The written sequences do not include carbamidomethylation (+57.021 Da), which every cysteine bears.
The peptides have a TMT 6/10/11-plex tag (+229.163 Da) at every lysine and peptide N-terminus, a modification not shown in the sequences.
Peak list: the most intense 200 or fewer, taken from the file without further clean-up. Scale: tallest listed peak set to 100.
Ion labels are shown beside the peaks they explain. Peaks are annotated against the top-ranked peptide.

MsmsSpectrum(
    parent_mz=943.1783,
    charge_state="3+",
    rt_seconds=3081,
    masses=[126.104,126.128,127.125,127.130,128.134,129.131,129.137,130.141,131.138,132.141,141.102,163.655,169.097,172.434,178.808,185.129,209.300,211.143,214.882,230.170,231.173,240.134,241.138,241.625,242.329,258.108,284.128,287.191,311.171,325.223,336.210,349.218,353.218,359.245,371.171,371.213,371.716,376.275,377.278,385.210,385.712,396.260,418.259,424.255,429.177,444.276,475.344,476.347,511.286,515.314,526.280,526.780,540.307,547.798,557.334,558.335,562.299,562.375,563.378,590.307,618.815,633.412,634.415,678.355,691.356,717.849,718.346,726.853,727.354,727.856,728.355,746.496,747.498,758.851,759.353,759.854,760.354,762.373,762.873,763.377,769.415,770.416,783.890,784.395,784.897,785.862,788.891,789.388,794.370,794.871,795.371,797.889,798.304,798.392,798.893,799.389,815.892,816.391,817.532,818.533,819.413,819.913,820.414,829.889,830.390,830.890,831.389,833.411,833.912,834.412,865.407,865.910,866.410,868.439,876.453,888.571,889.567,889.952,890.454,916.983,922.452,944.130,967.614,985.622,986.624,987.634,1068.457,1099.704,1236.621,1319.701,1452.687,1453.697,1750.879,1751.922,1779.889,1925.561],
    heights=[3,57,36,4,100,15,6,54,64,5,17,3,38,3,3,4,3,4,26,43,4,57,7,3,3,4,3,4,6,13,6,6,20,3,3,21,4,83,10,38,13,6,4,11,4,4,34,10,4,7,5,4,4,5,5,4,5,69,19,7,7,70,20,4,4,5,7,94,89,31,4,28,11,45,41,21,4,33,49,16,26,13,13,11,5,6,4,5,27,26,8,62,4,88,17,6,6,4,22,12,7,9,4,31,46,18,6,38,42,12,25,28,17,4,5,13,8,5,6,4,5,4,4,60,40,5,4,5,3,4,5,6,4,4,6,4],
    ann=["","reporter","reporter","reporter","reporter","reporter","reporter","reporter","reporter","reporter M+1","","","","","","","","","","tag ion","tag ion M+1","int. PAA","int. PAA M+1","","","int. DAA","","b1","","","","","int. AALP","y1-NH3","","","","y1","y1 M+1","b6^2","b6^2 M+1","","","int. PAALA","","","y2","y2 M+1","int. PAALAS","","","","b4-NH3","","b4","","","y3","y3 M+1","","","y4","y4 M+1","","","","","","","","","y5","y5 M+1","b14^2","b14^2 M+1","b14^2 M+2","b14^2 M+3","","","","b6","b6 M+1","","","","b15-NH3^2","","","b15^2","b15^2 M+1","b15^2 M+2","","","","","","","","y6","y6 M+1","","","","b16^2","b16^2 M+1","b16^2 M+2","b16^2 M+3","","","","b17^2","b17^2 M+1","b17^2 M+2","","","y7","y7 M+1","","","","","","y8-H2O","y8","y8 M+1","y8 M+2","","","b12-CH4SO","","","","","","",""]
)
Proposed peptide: GGGRPDM[Oxidation]AQAGGTDAAALPAALASVK
Est. probability: 0.99
Chemical formula: C114[13C]8H205N33[15N]2O39S
Intensity explained: 60%
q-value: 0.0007
Observed mass: 2826.513 Da
Order taken from the database: G2-R4, P5-D6, M7-D14

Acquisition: enzyme=trypsin.